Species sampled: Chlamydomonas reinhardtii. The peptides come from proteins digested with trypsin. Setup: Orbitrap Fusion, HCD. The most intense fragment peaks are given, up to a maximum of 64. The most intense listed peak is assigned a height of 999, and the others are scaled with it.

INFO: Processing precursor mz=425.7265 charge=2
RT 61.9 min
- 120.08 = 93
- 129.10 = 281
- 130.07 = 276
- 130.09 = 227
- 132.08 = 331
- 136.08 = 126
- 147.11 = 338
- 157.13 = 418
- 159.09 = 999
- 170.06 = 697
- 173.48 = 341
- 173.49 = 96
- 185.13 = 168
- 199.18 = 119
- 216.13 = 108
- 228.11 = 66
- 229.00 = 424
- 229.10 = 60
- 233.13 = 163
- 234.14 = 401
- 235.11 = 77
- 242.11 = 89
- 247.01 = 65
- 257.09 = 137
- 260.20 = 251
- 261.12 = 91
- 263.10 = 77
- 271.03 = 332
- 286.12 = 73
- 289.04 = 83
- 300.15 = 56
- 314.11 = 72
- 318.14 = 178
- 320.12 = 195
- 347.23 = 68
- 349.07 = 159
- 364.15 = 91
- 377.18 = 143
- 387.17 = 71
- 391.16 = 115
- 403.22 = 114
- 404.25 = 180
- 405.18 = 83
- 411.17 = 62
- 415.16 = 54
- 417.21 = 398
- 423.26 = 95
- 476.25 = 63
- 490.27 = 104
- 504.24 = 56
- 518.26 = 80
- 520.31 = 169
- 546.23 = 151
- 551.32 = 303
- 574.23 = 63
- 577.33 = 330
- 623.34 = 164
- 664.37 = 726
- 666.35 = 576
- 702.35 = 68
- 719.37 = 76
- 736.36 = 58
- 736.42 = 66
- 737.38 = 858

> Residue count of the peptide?
Peptide length = 7 residues.

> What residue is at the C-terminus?
Lysine, symbol K.

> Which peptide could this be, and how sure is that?
1) WSGPYLK (confidence 0.99)

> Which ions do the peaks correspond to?
159.09: imm. W | 664.37: y6 | 417.21: parent-NH3++ | 147.11: y1 | 577.33: y5 | 129.10: y1-H2O | 260.20: y2 | 130.09: y1-NH3 | 318.14: int GPY | 520.31: y4 | 136.08: imm. Y | 423.26: y3 | 242.11: int SGP | 405.18: int SGPY

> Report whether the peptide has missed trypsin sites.
None present.

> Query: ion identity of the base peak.
The ion imm. W accounts for m/z 159.09: the immonium ion of tryptophan.

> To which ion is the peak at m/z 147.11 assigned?
m/z: 147.11 | Ion: y1 | Description: the last residue (K), charge 1+

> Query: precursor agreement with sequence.
Computed m/z 425.7265, giving 0.0 ppm error.